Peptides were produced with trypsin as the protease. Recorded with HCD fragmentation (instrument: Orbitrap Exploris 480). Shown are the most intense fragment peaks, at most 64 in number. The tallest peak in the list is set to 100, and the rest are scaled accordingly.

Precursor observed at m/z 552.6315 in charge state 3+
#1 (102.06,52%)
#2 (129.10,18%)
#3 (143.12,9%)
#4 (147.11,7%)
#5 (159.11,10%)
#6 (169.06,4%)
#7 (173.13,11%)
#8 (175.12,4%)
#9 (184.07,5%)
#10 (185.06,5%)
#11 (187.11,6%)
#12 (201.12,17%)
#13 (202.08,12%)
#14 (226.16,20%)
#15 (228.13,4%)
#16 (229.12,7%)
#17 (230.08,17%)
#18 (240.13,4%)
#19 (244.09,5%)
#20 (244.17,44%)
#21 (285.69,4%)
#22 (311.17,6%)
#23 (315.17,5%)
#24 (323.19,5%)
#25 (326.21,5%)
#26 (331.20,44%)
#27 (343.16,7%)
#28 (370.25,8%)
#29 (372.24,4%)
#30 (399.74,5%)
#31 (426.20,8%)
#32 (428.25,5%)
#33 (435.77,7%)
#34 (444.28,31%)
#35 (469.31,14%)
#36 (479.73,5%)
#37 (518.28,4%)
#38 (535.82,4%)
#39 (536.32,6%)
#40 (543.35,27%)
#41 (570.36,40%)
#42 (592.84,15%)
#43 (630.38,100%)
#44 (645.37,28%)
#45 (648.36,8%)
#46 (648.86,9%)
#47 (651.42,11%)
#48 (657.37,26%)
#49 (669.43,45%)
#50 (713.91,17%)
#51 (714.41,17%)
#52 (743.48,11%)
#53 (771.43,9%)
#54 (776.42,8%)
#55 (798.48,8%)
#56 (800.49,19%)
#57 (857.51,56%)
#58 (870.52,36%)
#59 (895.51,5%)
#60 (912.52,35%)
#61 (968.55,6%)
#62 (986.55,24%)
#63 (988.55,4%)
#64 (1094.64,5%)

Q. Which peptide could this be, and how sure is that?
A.
1. NDLENSLPKPYLPR, 99%

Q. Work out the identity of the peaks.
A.
y1	175.12
y5	645.37
y5++	323.19
y7	870.52
y7++	435.77
y9++	535.82
y10++	592.84
y11++	657.37
y12++	713.91
b2	230.08
b3	343.16
y11-H2O++	648.36
y11-NH3++	648.86
a2	202.08
a3	315.17
E immonium	102.06
y9++ M+1	536.32
y12++ M+1	714.41
Likely co-fragmented peptide: KQIVTVEGGLSVISPK, charge 3, m/z 552.33; its peaks: y1 147.11, y2 244.17, y3 331.20, b3 370.25, y4 444.28, b4 469.31, y5 543.35, b5 570.36, y6 630.38, b6 669.43, y8 800.49, y9 857.51, b9 912.52, y10 986.55